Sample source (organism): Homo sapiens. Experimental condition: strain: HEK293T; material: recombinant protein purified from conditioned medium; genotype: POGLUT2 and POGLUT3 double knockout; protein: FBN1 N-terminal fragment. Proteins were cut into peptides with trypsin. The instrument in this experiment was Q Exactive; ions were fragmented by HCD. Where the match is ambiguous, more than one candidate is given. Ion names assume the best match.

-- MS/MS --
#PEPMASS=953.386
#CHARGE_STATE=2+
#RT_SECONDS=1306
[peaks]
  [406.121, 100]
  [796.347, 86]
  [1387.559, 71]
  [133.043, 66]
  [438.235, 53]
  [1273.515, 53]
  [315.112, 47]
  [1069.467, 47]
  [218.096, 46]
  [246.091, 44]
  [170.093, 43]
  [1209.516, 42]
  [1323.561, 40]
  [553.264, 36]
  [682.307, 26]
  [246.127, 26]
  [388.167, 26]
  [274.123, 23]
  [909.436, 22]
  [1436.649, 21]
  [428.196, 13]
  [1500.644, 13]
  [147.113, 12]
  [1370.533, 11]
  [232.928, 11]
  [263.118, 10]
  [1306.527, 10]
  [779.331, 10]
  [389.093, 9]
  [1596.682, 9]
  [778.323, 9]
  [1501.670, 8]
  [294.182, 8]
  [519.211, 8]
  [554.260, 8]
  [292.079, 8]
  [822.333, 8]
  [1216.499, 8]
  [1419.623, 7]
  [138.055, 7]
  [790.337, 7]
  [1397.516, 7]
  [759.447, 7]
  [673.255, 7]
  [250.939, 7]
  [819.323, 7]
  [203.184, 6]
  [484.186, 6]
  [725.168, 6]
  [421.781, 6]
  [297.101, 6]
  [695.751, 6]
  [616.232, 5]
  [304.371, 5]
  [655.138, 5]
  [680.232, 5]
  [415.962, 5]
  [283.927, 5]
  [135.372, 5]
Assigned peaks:
  147.113 y1+
  294.182 y2+
  438.235 y4+
  553.264 y5+
  682.307 y6+
  796.347 y7+
  909.436 y8+
  1069.467 y9+
  1216.499 y10+
  1273.515 y11+
  1387.559 y12+
  1500.644 y13+
  246.091 b2+
  406.121 b3+
  519.211 b4+
  779.331 y7-NH3+
  1209.516 y11-CH4SO+
  1323.561 y12-CH4SO+
  1370.533 y12-NH3+
  1436.649 y13-CH4SO+
  1596.682 y14-CH4SO+
  822.333 y14-NH3++
  389.093 b3-NH3+
  616.232 b5-NH3+
  673.255 b6-NH3+
  218.096 a2+
  246.127 int(C(cam)L-CO)
  274.123 int(C(cam)L)
  292.079 int(MC(cam))
  388.167 int(C(cam)LN)
  133.043 immonium C(cam)
Candidate peptides:
1. NMC(cam)LNGM(ox)C(cam)INEDGSFK (99%)
Mods: carbamidomethylation on C3, oxidation on M7 and carbamidomethylation on C8
Molecular formula: C75H120N22O28S4
Matched intensity: 78%
Backbone bonds with an ion: 13 of 15
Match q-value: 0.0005